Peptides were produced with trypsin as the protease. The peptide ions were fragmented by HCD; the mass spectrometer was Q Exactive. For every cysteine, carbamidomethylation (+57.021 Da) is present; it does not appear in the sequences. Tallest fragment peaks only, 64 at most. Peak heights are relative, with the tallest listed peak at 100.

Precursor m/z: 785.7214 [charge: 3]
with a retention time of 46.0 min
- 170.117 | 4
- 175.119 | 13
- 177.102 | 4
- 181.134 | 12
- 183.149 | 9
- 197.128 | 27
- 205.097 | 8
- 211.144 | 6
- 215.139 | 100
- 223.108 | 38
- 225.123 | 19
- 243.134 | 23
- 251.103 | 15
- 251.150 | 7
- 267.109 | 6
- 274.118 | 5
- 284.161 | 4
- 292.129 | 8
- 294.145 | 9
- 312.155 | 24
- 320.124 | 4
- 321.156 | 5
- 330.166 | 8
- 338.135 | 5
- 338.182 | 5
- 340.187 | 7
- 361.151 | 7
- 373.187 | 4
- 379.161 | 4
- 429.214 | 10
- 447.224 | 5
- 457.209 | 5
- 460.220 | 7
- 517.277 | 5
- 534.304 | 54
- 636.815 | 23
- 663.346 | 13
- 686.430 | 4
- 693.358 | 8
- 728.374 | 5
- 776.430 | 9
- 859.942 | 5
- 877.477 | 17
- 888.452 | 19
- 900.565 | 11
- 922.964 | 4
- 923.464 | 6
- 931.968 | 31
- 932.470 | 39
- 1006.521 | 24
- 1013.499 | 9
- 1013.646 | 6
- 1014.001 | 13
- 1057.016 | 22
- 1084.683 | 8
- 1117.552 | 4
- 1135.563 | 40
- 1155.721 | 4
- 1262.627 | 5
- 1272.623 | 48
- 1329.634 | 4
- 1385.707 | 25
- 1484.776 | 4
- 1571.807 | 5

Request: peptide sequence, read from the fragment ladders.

Given a precursor m/z of 785.7214 and a charge of 3+, the neutral mass equals 2354.142 Da.

y-ion series, C-terminus onward, starting at 19.018 (water plus a proton):
y1 175.119: +156.101 = R
y2 338.182: +163.063 = Y
y4 534.304: +196.122 = a gap that may be P + V (this step gives no order)
y5 663.346: +129.042 = E
y6 776.430: +113.084 = L/I
y7 877.477: +101.047 = T
y8 1006.521: +129.044 = E
y9 1135.563: +129.042 = E
y10 1272.623: +137.060 = H
y11 1385.707: +113.084 = L/I
y12 1484.776: +99.069 = V
y13 1571.807: +87.031 = S
Step from the last y ion to MH+: 783.34 = an unassigned stretch

The b ladder begins at 1.007 (a proton) and is read from the N-terminus:
b2 243.134: +242.127 = a gap that may be E + L/I, or K + N (this step gives no order)
b3 330.166: +87.032 = S

Between the cleavages of b 330.166 and y 1571.807, by the precursor mass: 454.18 = an unassigned stretch

Sequence with mass gaps: <gap 242.127>S<gap 454.18>SVLHEETLE<gap 196.122>YR. L is written for L/I.

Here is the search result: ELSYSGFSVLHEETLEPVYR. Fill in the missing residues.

242.127 Da is EL, whose residues add up to 242.127.
454.18 Da is YSGF, whose residues add up to 454.185.
196.122 Da is PV, whose residues add up to 196.121.
The whole peptide comes to 2354.143 Da, against 2354.142 measured.

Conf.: firm
Peaks accounted for:
y_1	175.119
GF-28 internal	177.102
PV internal	197.128
GF internal	205.097
a_2	215.139
SY-28 internal	223.108
b_2-18	225.123
b_2	243.134
SY internal	251.103
LH internal	251.150
HE internal	267.109
SGF-18 internal	274.118
SGF internal	292.129
b_3-18	312.155
SYS-18 internal	320.124
y_2-17	321.156
b_3	330.166
SYS internal	338.135
y_2	338.182
LEP internal	340.187
SGFS internal	379.161
y_4-17	517.277
y_4	534.304
y_10^2	636.815
y_5	663.346
y_11^2	693.358
y_6	776.430
y_14^2	859.942
y_7	877.477
y_15^2	888.452
y_16-18^2	922.964
y_16-18^2 iso1	923.464
y_16^2	931.968
y_16^2 iso1	932.470
y_8	1006.521
y_17^2	1013.499
y_17^2 iso1	1014.001
y_18^2	1057.016
y_9-18	1117.552
y_9	1135.563
y_10	1272.623
y_11	1385.707
y_12	1484.776
y_13	1571.807